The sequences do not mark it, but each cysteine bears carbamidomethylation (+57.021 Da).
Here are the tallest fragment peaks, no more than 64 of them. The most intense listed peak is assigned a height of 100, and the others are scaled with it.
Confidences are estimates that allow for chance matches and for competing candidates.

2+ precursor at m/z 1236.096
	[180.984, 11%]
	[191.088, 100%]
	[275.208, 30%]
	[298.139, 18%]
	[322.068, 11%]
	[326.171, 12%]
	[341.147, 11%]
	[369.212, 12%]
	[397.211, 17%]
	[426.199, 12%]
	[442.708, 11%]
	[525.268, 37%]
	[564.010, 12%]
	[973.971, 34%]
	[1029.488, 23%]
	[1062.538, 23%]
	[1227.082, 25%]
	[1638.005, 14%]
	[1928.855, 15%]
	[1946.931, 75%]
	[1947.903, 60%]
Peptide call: APEVQPSTGTGGANAASGGSQQAGDKK 0.60
Measured neutral mass: 2470.177 Da
Peak annotations: y22 (1946.931), b5 (525.268), y22^2 (973.971), y2 (275.208), precursor-H2O^2 (1227.082), y23-NH3^2 (1029.488), y11 (1062.538), b3 (298.139), b4 (397.211), int. PEV (326.171)

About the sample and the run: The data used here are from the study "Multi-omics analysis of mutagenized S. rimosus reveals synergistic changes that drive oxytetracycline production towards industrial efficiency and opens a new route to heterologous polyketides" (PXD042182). Species of origin: Streptomyces rimosus subsp. rimosus. The sample: material: cells. Proteolysis was carried out with trypsin. What were the spectra measured on? Q Exactive HF. Peaks come from MaxQuant's processed lists, in which most multiply charged fragments are given as 1+.